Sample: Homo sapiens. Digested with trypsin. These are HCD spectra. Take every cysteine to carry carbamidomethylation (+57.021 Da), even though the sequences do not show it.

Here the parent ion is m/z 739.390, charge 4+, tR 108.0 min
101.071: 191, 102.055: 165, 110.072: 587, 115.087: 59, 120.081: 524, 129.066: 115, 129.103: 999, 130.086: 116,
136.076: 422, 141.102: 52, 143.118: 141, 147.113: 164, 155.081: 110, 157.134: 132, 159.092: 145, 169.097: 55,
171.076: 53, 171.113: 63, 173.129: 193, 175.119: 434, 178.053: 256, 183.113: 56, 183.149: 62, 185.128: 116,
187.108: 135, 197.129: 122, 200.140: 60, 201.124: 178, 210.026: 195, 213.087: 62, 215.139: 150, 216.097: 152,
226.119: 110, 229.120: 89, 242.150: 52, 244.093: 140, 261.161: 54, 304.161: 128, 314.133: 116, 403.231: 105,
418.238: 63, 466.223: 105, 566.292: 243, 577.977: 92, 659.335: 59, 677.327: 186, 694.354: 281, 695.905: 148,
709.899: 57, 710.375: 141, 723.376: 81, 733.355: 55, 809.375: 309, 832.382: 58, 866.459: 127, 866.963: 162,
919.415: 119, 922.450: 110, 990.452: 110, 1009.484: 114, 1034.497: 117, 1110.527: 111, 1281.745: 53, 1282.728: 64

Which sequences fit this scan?
LAKLLRFQSSHHPTDITSLDQYVER
Conf.: near certain

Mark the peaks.
immonium H: 110.072
immonium F: 120.081
y1: 175.119
immonium Y: 136.076
y6: 809.375
y5: 694.354
y4: 566.292
internal SL-CO: 173.129
immonium Q: 101.071
y5-NH3: 677.327
internal SL: 201.124
immonium E: 102.055
b15 2+ isotope: 866.963
internal QS: 216.097
internal IT: 215.139
internal DQ: 244.093
a2: 157.134
y2: 304.161
b15 2+: 866.459
internal IT-H2O: 197.129
internal PTD: 314.133
b2: 185.128
y8: 1009.484
y9: 1110.527
y7: 922.450
y3: 403.231
b15 3+: 577.977
internal AK: 200.140
b12 2+: 709.899
internal SL-H2O: 183.113
b11: 1281.745